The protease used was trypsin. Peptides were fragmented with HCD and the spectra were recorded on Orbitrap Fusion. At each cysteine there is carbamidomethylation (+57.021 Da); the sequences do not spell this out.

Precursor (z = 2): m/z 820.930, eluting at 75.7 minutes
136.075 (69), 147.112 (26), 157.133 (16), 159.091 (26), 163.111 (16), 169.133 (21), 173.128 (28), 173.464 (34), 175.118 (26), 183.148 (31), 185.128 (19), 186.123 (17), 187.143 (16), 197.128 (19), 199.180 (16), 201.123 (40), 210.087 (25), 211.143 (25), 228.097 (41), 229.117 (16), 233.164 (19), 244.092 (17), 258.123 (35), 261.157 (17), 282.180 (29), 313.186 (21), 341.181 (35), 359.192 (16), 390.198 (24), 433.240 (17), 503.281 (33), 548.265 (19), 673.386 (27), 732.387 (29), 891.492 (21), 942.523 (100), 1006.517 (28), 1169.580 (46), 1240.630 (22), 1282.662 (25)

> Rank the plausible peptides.
ASSILYDAFGIIQDK
Probability correct: 99%
Competing matches: none close

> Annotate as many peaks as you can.
Imm-Y	136.075
y10	1169.580
b3-H2O	228.097
b4-H2O	341.181
y4	503.281
y9	1006.517
y6	673.386
y1	147.112
y11	1282.662
y3	390.198
y8	891.492
b4	359.192

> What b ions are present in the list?
b4.

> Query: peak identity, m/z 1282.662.
You are looking at y11 at m/z 1282.662, which corresponds to the last 11 residues (LYDAFGIIQDK), charge 1+.

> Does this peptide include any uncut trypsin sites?
None were missed.

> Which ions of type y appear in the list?
y1, y3, y4, y6, y8, y9, y10 and y11.